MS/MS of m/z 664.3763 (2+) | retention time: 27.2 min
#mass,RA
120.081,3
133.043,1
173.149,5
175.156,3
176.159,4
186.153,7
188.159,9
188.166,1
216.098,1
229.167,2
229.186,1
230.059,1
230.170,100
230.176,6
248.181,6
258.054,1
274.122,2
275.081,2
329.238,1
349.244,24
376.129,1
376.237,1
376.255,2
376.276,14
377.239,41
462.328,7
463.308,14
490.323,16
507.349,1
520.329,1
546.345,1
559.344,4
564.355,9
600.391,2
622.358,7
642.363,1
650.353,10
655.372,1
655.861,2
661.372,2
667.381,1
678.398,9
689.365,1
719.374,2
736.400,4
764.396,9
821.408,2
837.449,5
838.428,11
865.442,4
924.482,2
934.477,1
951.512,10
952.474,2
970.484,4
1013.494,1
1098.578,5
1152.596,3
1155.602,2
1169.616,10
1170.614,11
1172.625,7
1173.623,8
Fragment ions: 376.276 (y1 +K(tmt)) | 463.308 (y2 +S) | 564.355 (y3 +T) | 678.398 (y4 +N) | 838.428 (y5 +C(cam)) | 951.512 (y6 +L) | 377.239 (b1 +(tmt)-F) | 490.323 (b2 +L) | 650.353 (b3 +C(cam)) | 764.396 (b4 +N) | 865.442 (b5 +T) | 952.474 (b6 +S) | 546.345 (y3-H2O) | 661.372 (y4-NH3) | 821.408 (y5-NH3) | 349.244 (a1) | 462.328 (a2) | 622.358 (a3) | 736.400 (a4) | 837.449 (a5) | 924.482 (a6) | 655.372 (precursor-H2O++) | 655.861 (precursor-NH3++) | 216.098 (int. NT) | 274.122 (int. LC(cam)) | 275.081 (int. C(cam)N) | 376.129 (int. C(cam)NT) | 120.081 (Imm-F) | 133.043 (Imm-C(cam)) | 230.170 (intact tag)
Leading candidate: (tmt)-FLC(cam)NTSK(tmt)
Estimated probability: 99%
Calculated mass: 1326.7372 Da; Error: +0.7 ppm; Bond coverage: 6 of 6; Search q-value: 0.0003; Protein's organism: Rattus norvegicus

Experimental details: Taxon: Rattus norvegicus. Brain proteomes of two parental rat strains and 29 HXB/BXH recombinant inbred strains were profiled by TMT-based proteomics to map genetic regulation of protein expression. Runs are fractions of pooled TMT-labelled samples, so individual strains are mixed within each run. The sample: material: whole brain. The peptides result from digestion with trypsin. Mass spectrometer Orbitrap Fusion, fragmentation HCD.